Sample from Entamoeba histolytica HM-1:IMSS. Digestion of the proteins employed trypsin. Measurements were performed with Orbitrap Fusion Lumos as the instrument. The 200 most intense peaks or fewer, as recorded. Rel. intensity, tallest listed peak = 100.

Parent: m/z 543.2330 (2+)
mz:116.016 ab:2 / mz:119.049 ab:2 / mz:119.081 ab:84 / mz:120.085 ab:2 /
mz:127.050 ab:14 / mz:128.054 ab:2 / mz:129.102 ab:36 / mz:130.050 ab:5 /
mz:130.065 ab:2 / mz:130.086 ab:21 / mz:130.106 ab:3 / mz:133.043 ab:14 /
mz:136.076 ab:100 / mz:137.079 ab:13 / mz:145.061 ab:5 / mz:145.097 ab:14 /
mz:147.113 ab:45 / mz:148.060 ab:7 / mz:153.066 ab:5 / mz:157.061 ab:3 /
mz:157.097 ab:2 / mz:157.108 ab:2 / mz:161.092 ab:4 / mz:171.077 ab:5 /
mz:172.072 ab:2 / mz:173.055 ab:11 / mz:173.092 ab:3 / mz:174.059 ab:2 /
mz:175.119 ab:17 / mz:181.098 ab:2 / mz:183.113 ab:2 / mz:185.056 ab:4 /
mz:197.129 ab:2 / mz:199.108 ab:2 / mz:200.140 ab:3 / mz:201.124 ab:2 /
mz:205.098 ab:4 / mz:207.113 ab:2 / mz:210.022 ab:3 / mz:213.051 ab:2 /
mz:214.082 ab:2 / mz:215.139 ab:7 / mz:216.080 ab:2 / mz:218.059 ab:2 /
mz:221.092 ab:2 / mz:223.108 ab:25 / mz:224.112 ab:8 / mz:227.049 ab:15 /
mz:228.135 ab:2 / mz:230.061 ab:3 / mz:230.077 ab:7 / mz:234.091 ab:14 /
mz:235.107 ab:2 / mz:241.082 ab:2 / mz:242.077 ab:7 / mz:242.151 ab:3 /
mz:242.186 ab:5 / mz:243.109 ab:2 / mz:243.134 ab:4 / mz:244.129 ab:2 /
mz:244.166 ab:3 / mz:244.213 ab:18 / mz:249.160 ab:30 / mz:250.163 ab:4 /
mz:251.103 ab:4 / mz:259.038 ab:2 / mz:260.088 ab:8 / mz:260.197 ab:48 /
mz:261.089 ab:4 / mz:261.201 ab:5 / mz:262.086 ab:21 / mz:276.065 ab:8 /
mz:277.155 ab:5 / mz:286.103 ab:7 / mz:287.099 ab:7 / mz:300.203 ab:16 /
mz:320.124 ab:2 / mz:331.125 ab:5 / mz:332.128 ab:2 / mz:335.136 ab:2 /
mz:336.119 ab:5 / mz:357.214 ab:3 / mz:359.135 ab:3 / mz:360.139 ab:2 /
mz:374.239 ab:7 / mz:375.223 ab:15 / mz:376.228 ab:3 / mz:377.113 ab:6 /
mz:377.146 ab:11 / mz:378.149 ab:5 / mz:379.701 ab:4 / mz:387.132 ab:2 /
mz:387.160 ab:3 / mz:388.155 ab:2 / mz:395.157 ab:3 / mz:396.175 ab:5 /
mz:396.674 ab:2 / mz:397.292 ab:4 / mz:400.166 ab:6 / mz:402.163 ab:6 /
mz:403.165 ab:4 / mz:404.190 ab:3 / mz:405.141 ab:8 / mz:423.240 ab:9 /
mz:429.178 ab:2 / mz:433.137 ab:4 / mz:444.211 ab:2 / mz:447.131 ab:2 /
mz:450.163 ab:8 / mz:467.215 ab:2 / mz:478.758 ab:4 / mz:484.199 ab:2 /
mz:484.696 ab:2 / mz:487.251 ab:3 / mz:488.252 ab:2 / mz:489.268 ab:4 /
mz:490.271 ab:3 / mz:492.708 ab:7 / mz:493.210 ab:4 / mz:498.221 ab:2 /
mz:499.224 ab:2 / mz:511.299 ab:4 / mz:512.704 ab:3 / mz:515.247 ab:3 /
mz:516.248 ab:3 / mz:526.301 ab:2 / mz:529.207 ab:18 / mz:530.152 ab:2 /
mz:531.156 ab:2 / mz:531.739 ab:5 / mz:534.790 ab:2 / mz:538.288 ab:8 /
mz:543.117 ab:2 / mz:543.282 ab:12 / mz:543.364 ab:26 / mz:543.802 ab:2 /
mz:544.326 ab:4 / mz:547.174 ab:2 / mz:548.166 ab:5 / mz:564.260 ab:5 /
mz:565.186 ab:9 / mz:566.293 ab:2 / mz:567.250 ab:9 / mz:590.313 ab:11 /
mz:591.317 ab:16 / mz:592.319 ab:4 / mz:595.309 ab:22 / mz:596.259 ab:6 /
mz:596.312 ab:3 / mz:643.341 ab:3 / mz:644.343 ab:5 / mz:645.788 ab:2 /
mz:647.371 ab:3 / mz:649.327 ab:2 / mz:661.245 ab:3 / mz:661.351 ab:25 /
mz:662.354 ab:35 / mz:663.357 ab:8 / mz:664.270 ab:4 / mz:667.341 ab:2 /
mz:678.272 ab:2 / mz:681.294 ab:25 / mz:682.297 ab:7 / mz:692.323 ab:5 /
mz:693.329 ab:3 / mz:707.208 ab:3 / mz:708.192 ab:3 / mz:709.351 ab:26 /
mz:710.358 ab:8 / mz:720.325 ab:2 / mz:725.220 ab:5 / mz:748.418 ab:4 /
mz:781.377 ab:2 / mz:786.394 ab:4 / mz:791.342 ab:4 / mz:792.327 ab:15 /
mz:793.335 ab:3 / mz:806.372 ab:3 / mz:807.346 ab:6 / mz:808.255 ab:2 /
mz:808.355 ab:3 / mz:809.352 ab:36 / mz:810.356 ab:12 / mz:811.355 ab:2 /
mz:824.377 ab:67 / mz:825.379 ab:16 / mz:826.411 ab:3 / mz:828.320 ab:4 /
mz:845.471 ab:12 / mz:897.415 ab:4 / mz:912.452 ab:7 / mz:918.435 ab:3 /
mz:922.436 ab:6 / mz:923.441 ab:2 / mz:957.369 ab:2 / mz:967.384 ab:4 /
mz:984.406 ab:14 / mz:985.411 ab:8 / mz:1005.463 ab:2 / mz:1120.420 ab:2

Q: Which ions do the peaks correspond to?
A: 147.113 y1; 260.197 y2; 375.223 y3; 538.288 y4; 595.309 y5; 709.351 y6; 824.377 y7; 984.406 y8; 492.708 y8^2; 262.086 b2; 377.113 b3; 129.102 y1-H2O; 130.086 y1-NH3; 242.186 y2-H2O; 357.214 y3-H2O; 692.323 y6-NH3; 806.372 y7-H2O; 807.346 y7-NH3; 967.384 y8-NH3; 484.199 y8-NH3^2; 531.156 b5-NH3; 808.255 b7-H2O; 234.091 a2; 287.099 internal-DNG; 335.136 internal-NGY; 336.119 internal-GYD; 447.131 internal-C(cam)DNG; 450.163 internal-DNGY; 133.043 immonium C(cam); 136.076 immonium Y; 137.079 immonium Y 13C; 261.201 y2 13C; 376.228 y3 13C; 484.696 y8-NH3^2 13C; 493.210 y8^2 13C; 596.312 y5 13C; 693.329 y6-NH3 13C; 710.358 y6 13C; 808.355 y7-NH3 13C; 825.379 y7 13C; 985.411 y8 13C

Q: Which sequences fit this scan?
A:
#1 TC(cam)DNGYDLK, 0.99
Probable second peptide in the scan: GDSYATDNIK, charge 2, m/z 542.25; its peaks: 173.055 b2; 260.088 b3; 374.239 y3; 489.268 y4; 590.313 y5; 661.351 y6